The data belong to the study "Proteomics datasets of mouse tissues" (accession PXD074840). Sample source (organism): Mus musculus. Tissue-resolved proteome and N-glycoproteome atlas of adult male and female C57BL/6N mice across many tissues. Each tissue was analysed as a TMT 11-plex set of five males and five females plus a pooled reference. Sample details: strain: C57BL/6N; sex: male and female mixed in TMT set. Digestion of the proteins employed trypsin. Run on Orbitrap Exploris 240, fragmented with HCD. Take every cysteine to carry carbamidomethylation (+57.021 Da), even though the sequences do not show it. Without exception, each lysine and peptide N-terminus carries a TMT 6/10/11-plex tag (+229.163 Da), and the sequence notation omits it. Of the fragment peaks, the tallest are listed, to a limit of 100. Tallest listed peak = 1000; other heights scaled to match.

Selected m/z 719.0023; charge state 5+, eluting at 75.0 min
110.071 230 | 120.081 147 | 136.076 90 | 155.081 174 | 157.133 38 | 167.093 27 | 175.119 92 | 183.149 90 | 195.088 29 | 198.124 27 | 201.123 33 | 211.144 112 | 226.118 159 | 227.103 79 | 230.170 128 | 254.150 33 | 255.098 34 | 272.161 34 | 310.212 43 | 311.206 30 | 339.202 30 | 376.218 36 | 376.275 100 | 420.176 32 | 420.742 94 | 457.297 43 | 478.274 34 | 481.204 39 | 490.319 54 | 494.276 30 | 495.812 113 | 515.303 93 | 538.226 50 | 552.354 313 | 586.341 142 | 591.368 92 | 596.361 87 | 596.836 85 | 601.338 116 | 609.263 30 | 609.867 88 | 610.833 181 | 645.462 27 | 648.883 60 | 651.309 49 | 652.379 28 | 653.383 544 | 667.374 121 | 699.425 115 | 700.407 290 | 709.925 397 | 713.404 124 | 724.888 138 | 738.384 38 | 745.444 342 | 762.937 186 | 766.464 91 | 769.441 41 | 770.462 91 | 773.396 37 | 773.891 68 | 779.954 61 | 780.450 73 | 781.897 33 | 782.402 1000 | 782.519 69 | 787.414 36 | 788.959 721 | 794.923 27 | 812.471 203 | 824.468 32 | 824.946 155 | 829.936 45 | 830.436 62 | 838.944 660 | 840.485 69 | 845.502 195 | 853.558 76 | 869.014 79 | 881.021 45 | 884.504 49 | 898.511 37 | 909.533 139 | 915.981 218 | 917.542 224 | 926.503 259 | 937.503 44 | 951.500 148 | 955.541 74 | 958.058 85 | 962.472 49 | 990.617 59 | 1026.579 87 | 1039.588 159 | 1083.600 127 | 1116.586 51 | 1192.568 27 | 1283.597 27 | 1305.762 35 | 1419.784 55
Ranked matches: {"VADALANAAGHLDDLPGALSALSDLHAHKLR": 0.99}
Mods: only the fixed ones
Formula: C152[13C]8H262N44[15N]2O47
Precursor mass error: +0.5 ppm
Bond coverage: 27 of 30
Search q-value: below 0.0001
Measured neutral mass: 3589.975 Da
Order taken from the database: V1-D3, K29-L30
Fragment assignments: 110.071 is imm H, 155.081 is internal-PG, 167.093 is internal-GH-CO, 175.119 is y1, 183.149 is internal-LP-CO, 195.088 is internal-GH, 201.123 is internal-LS, 211.144 is internal-LP, 226.118 is internal-PGA, 230.170 is intact tag, 254.150 is internal-ALS-H2O, 272.161 is internal-ALS, 339.202 is internal-LPGA, 481.204 is internal-HLDD, 495.812 is y6^2+, 515.303 is b3, 552.354 is y7^2+, 586.341 is b4, 609.867 is y8^2+, 610.833 is b11^2+, 645.462 is y3, 653.383 is y9^2+, 667.374 is b12^2+, 699.425 is b5, 709.925 is y10^2+, 724.888 is b13^2+, 745.444 is y11^2+, 770.462 is b6, 773.396 is b14-H2O^2+, 773.891 is b14-NH3^2+, 779.954 is y12-H2O^2+, 780.450 is y12-NH3^2+, 782.402 is b14^2+, 782.519 is y4, 788.959 is y12^2+, 829.936 is b15-H2O^2+, 830.436 is b15-NH3^2+, 838.944 is b15^2+, 845.502 is y13^2+, 853.558 is y5, 881.021 is y14^2+, 884.504 is b7, 909.533 is y15^2+, 915.981 is b17^2+, 951.500 is b18^2+, 955.541 is b8, 958.058 is y16^2+, 990.617 is y6, 1026.579 is b9, 1083.600 is b10, 1305.762 is y9
Probable second peptide in the scan: IEEVPELPLVVEDKVEGYK, charge 4, m/z 718.92; its peaks: 376.275 is y1, 596.361 is y3, 601.338 is b3, 700.407 is b4, 824.468 is y5, 926.503 is b6, 1039.588 is b7